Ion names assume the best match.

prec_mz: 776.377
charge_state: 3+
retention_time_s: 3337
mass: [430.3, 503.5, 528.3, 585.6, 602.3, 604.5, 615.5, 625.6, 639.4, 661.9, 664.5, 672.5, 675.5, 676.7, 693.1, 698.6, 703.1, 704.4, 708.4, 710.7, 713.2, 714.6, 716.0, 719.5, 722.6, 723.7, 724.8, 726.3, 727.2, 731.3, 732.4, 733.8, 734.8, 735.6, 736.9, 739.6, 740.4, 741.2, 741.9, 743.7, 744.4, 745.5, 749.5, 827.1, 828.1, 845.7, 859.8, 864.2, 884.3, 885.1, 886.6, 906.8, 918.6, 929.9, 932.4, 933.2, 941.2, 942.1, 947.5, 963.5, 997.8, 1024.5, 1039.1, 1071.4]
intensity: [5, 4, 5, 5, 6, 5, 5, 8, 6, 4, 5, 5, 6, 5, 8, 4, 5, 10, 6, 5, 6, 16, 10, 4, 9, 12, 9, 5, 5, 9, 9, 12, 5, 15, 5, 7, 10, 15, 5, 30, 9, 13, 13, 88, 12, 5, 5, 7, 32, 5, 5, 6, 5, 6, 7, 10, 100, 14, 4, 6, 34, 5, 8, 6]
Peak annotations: 827.1: y14 2+; 884.3: y15 2+; 941.2: y16 2+; 997.8: y17 2+; 743.7: y19 3+; 675.5: b6; 733.8: b13 2+; 744.4: a7; 714.6: y18 3+ or y6-H2O
Best match: VSM(+15.99)INNPSEDISYEKTQISR
Estimated probability: 99%
Close rivals: -
PTMs: oxidation on M3
Formula: C97H159N27O37S
Calculated mass: 2326.1111 Da
Matched intensity: 46%
Bonds covered: 6 of 19
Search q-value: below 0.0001
Protein: UDP-glucose ceramide glucosyltransferase-like 1 (UGGT1, A0AAA9TE87)
Species: Bos taurus
Observed mass: 2326.109 Da
Residues the ladder does not order: S2-M3, P7-Y13, E14-R20

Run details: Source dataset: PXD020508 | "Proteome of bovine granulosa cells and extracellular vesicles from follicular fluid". Sample source (organism): Bos taurus. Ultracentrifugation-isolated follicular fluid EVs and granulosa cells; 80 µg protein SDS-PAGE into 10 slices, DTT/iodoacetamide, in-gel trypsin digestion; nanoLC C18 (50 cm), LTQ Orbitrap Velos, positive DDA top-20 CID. Conditions of this sample: material: granulosa cells; setting: small antral follicles 3-6 mm; extract: SDS-PAGE 10 bands, in-gel trypsin digest. Proteolytic enzyme: trypsin. Acquired on LTQ Orbitrap Velos. The fragment scans are low resolution (about ±0.5 m/z).